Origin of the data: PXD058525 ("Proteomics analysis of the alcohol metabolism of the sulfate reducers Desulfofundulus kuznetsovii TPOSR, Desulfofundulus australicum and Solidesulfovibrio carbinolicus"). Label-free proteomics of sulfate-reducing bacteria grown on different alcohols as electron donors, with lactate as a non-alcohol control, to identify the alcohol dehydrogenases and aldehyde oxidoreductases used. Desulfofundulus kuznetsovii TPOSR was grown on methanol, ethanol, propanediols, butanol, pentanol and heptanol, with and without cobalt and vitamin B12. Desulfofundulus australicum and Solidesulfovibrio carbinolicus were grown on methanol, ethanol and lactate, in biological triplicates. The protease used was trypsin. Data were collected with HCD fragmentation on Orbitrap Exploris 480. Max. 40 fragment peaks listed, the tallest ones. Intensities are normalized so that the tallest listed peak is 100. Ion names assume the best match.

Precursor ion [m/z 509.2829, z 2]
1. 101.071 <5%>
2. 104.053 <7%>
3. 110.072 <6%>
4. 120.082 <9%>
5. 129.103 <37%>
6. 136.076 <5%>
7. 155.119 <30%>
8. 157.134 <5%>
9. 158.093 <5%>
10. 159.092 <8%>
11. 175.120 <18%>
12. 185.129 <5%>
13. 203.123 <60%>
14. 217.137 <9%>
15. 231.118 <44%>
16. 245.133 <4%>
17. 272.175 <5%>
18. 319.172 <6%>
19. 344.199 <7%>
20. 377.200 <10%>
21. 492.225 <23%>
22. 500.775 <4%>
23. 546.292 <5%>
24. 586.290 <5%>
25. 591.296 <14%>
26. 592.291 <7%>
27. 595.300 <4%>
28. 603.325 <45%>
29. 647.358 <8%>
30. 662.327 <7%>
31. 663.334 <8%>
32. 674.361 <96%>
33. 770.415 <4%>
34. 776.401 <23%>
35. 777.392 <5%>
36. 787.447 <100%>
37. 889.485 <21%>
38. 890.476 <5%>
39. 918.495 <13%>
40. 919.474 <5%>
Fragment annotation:
mz,ion
175.120,y1 +R
319.172,y3 +GS
546.292,y5 +NI
603.325,y6 +G
674.361,y7 +A
787.447,y8 +I
918.495,y9 +M
231.118,b2 +VM
344.199,b3 +I
158.093,y1-NH3
770.415,y8-NH3
203.123,a2
500.775,p-NH3^2
157.134,internal IA-CO
185.129,internal IA
217.137,internal MI-CO
245.133,internal MI
104.053,M immonium
First choice: VMIAGNIGSR
Probability correct: 99%
Backbone bonds with an ion: 7 of 9; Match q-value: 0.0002; Precursor neutral mass: 1016.551 Da; Order not fixed by the main ion series: N6-I7, G8-S9